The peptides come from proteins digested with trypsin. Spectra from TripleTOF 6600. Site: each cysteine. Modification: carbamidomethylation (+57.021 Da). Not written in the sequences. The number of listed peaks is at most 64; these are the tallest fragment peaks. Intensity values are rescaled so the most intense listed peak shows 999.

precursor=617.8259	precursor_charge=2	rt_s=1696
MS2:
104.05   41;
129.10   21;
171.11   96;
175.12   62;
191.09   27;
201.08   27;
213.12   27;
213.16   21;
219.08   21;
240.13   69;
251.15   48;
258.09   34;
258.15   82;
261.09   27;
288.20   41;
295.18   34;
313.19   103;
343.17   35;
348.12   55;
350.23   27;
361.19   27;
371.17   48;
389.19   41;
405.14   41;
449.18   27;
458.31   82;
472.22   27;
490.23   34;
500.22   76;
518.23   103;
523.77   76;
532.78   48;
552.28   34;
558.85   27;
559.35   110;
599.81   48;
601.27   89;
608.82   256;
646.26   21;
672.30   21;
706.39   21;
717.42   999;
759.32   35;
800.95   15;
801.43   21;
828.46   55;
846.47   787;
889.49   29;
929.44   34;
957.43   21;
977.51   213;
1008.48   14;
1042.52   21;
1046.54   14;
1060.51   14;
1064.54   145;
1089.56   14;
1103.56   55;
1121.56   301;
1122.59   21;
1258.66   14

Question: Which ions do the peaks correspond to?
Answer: 104.05: Imm-M, 171.11: b2, 175.12: y1, 240.13: b3-H2O, 258.15: b3, 261.09: internal ME, 288.20: y2, 348.12: internal SME, 361.19: a4, 371.17: b4-H2O, 389.19: b4, 405.14: internal GSME, 458.31: y4, 490.23: a5, 500.22: b5-H2O, 518.23: b5, 523.77: y10-H2O++, 532.78: y10++, 552.28: y11-H2O++, 559.35: y5, 601.27: b6-H2O, 608.82: prec-H2O++, 717.42: y7, 759.32: b8-H2O, 828.46: y8-H2O, 846.47: y8, 929.44: b10-H2O, 977.51: y9, 1042.52: b11-H2O, 1046.54: y10-H2O, 1064.54: y10, 1103.56: y11-H2O, 1121.56: y11

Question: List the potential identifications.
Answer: LGSMETGTGLIR [99%]

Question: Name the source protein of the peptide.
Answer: Tripeptidyl-peptidase 2 (CEY00_Acc28065, A0A2R6PM79), residues 372 to 383 (shared; other genes: 1).

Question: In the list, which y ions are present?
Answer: y1, y2, y4, y5, y7, y8, y9, y10 and y11.

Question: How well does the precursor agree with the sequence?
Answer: -1.2 ppm, based on a calculated m/z of 617.8266.